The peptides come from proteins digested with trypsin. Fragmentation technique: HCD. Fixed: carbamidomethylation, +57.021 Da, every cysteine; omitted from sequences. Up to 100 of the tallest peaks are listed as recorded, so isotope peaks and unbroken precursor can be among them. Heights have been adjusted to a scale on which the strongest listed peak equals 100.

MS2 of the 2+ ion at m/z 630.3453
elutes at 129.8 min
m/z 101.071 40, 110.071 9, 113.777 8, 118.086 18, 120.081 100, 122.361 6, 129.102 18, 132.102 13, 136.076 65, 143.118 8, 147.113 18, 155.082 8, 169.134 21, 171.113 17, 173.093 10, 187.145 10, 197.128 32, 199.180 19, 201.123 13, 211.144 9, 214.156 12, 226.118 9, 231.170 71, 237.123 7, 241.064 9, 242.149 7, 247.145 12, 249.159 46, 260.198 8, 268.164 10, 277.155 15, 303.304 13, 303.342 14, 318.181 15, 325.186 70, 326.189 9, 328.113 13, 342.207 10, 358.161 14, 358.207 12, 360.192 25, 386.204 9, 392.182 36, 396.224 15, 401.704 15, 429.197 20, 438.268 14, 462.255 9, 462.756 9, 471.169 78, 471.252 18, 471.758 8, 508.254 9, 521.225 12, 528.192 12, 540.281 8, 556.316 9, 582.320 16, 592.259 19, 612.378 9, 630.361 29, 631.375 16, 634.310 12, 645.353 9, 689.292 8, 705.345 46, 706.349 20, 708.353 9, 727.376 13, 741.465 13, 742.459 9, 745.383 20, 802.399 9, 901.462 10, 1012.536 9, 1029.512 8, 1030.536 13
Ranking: {"YIDLEAPVQIV": "99%"}
Modifications: none | Elemental formula: C59H94N12O18 | Bond coverage: 8 of 10 | Observed mass: 1258.676 Da | Order not fixed by the main ion series: Y1-I2, L4-E5
Assignments: 231.17: y2, 325.19: PVQ internal, 136.08: imm Y, 705.35: b6, 249.16: a2, 101.07: imm Q, 392.18: b3, 706.35: b6 isotope, 429.20: DLEA internal, 118.09: y1, 396.22: APVQ internal, 277.16: b2, 438.27: PVQI internal, 358.16: DLE internal, 634.31: b5, 268.16: APV internal, 901.46: b8, 342.21: y3-NH3, 802.40: b7, 326.19: PVQ internal isotope